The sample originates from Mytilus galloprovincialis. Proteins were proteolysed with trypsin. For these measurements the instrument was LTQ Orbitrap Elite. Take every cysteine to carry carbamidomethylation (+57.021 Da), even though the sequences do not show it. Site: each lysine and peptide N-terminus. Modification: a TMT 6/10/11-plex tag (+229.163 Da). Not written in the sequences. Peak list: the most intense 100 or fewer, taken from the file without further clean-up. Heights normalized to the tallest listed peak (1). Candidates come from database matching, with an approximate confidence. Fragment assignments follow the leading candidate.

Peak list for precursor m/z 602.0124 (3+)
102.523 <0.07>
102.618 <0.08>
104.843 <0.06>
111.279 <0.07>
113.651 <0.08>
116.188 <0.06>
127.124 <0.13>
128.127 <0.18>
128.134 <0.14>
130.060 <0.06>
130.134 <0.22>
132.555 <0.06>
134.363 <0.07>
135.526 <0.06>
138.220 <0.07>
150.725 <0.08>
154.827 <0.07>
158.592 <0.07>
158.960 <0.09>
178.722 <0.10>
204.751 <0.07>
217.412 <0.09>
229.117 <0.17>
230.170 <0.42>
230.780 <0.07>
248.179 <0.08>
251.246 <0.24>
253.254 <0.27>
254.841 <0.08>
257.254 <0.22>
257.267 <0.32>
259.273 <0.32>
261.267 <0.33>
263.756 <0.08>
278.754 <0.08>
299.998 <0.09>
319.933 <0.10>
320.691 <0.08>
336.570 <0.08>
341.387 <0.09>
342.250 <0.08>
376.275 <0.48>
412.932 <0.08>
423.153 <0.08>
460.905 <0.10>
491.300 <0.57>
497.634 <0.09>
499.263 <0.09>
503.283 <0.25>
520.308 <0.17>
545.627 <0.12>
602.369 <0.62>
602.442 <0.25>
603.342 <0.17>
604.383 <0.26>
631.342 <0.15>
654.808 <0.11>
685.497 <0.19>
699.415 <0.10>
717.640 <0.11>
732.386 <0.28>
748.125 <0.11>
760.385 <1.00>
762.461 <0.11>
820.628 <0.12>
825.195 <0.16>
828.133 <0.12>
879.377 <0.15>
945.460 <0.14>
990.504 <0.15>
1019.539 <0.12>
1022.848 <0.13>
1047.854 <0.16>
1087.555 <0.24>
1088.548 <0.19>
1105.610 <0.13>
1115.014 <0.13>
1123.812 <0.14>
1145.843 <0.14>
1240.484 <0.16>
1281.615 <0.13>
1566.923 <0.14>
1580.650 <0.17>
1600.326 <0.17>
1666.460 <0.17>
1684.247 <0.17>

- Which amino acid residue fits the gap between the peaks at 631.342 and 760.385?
  Observed difference: 129.043. Matching residue: glutamate (E). Residue mass: 129.043.

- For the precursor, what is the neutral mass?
  A neutral mass of 1803.015 Da follows from (m/z − 1.00728) × 3.

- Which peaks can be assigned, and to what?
  * 376.275 = y1
* 491.300 = y2
* 604.383 = y3
* 503.283 = b2
* 631.342 = b3
* 760.385 = b4
* 1087.555 = b7
* 732.386 = a4
* 230.170 = whole tag
* 127.124 = reporter
* 128.127 = reporter
* 128.134 = reporter
* 130.134 = reporter
* 1088.548 = b7 13C

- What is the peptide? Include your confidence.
  ICQEVLDLLDK [confident]